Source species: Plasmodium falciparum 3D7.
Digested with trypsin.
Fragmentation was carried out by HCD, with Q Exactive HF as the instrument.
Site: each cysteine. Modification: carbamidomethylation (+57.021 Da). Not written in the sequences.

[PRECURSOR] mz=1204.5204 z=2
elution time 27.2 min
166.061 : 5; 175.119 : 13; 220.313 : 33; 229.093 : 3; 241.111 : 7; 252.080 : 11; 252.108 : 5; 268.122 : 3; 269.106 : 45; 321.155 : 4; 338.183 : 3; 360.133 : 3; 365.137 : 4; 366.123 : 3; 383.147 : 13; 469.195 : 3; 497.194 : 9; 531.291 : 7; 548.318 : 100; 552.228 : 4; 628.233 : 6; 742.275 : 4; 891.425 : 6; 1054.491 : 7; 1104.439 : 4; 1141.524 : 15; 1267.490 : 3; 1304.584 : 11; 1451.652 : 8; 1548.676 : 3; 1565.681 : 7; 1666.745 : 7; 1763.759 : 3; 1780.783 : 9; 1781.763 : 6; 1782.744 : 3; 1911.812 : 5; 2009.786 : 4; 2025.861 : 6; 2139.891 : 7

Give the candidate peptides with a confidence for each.
1) MHNNMNTNFYSYNNDPIYR (prob. 90%)

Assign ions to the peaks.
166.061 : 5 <unassigned>; 175.119 : 13 <y1+>; 220.313 : 33 <unassigned>; 229.093 : 3 <int(NN)>; 241.111 : 7 <a2+>; 252.080 : 11 <unassigned>; 252.108 : 5 <int(HN)>; 268.122 : 3 <unassigned>; 269.106 : 45 <b2+>; 321.155 : 4 <y2-NH3+>; 338.183 : 3 <y2+>; 360.133 : 3 <int(NNM)>; 365.137 : 4 <b3-H2O+>; 366.123 : 3 <b3-NH3+>; 383.147 : 13 <b3+>; 469.195 : 3 <a4+>; 497.194 : 9 <b4+>; 531.291 : 7 <y4-NH3+>; 548.318 : 100 <y4+>; 552.228 : 4 <unassigned>; 628.233 : 6 <b5+>; 742.275 : 4 <b6+>; 891.425 : 6 <y7+>; 1054.491 : 7 <y8+>; 1104.439 : 4 <b9+>; 1141.524 : 15 <y9+>; 1267.490 : 3 <b10+>; 1304.584 : 11 <y10+>; 1451.652 : 8 <y11+>; 1548.676 : 3 <y12-NH3+>; 1565.681 : 7 <y12+>; 1666.745 : 7 <y13+>; 1763.759 : 3 <y14-NH3+>; 1780.783 : 9 <y14+>; 1781.763 : 6 <unassigned>; 1782.744 : 3 <unassigned>; 1911.812 : 5 <y15+>; 2009.786 : 4 <unassigned>; 2025.861 : 6 <y16+>; 2139.891 : 7 <y17+>